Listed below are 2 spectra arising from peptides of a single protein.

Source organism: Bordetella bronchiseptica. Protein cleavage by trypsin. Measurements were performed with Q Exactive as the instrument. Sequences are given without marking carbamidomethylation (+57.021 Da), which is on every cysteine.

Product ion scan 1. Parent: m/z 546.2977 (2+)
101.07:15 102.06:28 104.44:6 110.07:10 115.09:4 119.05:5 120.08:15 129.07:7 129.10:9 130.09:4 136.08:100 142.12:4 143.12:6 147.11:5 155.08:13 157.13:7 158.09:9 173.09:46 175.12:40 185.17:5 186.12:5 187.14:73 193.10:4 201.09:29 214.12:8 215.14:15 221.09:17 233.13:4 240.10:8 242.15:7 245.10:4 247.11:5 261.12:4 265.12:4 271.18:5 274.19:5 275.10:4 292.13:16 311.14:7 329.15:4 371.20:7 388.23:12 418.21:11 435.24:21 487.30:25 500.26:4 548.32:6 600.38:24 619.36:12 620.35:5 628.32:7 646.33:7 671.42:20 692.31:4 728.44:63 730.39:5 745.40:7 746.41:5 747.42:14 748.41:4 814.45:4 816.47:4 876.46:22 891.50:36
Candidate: AEYGALVNVR (confident, 99%)
What each peak is: 101.07 internal GA-CO; 102.06 imm. E; 129.07 internal GA; 136.08 imm. Y; 158.09 y1-NH3; 173.09 a2; 175.12 y1; 186.12 internal VN-CO; 193.10 internal YG-CO; 201.09 b2; 214.12 internal VN; 221.09 internal YG; 242.15 internal GAL; 274.19 y2; 292.13 internal YGA; 371.20 y3-NH3; 388.23 y3; 487.30 y4; 600.38 y5; 671.42 y6; 728.44 y7; 891.50 y8

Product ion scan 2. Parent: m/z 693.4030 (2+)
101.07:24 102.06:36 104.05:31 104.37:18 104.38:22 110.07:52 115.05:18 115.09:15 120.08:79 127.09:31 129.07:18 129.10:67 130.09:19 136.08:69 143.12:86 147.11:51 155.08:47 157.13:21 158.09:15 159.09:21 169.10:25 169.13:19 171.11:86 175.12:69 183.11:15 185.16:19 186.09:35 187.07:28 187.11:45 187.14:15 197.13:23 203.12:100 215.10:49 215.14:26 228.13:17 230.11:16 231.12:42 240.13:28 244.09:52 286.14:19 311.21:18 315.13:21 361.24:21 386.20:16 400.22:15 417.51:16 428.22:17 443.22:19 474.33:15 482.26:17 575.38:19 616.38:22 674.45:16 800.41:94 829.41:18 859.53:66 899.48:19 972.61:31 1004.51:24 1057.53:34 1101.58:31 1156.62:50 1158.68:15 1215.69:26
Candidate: VAGGELGQVTLTLK (confident, 99%)
What each peak is: 101.07 imm. Q; 102.06 imm. E; 129.10 y1-H2O; 130.09 y1-NH3; 143.12 a2; 147.11 y1; 171.11 b2; 186.09 internal AGG; 228.13 b3; 244.09 internal GGE; 315.13 internal AGGE; 361.24 y3; 386.20 internal GQVT; 428.22 internal ELGQ; 474.33 y4; 575.38 y5; 674.45 y6; 859.53 y8; 972.61 y9; 1158.68 y11; 1215.69 y12

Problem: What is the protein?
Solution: Outer membrane autotransporter barrel domain protein (L490_2086, A0ABR4R9F5).

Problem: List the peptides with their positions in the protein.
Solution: AEYGALVNVR (120-129), VAGGELGQVTLTLK (329-342).

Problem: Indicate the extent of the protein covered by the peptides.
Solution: Sequence coverage is 2% (24 of 1076 residues).